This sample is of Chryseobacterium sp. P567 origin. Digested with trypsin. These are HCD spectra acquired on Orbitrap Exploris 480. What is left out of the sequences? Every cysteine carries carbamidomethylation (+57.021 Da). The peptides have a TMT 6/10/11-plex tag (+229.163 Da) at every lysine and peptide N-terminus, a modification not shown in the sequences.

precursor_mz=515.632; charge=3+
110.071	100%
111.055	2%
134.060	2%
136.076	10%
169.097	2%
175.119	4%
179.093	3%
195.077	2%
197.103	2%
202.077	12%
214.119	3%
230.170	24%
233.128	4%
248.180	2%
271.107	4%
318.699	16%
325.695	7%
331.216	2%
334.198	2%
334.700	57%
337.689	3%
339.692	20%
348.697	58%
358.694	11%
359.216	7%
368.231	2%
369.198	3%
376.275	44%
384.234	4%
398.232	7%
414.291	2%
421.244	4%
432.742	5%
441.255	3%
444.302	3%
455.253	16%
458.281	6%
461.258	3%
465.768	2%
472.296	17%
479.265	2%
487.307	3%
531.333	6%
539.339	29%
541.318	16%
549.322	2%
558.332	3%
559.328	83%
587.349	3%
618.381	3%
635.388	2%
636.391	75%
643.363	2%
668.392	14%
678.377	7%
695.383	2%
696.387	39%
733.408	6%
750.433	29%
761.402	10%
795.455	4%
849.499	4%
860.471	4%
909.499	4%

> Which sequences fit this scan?
ELSHVNPYK
Match probability: 99%
Alternative assignments: none close

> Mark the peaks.
- immonium H, 110.071
- immonium Y, 136.076
- int VN, 214.119
- whole tag, 230.170
- y3²⁺, 318.699
- a1, 331.216
- b4-H2O²⁺, 339.692
- b4²⁺, 348.697
- b1, 359.216
- y1, 376.275
- b5²⁺, 398.232
- a2, 444.302
- b6²⁺, 455.253
- b2, 472.296
- a3, 531.333
- y2, 539.339
- b3-H2O, 541.318
- b3, 559.328
- y3-H2O, 618.381
- y3, 636.391
- a4, 668.392
- b4-H2O, 678.377
- b4, 696.387
- y4-NH3, 733.408
- y4, 750.433
- b5, 795.455
- y5, 849.499
- b6, 909.499